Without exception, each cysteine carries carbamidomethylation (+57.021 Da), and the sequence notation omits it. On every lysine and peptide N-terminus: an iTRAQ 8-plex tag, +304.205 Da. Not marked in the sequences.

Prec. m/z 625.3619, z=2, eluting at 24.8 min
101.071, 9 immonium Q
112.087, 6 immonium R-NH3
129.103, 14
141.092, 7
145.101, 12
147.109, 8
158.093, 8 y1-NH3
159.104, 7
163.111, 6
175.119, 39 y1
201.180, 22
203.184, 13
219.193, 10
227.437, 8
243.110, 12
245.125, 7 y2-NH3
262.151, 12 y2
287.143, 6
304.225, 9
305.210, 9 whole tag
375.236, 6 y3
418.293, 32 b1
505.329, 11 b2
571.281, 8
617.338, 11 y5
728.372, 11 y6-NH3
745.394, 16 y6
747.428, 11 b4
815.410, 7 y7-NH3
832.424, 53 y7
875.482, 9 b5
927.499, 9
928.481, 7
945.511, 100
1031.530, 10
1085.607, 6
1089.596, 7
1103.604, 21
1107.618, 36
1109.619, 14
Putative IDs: {"LSQNQISR": "99%"}
Chemical formula: C45[13C]7H92N17[15N]O17
Theoretical neutral mass: 1248.7093 Da
Error: -0.0 ppm
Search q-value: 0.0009
Observed mass: 1248.709 Da
Residues whose order the peaks leave open: none

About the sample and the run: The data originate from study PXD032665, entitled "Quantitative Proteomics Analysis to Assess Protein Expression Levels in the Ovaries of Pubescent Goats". Organism of origin: Capra hircus. Proteins were cut into peptides with trypsin. Instrument | Q Exactive HF.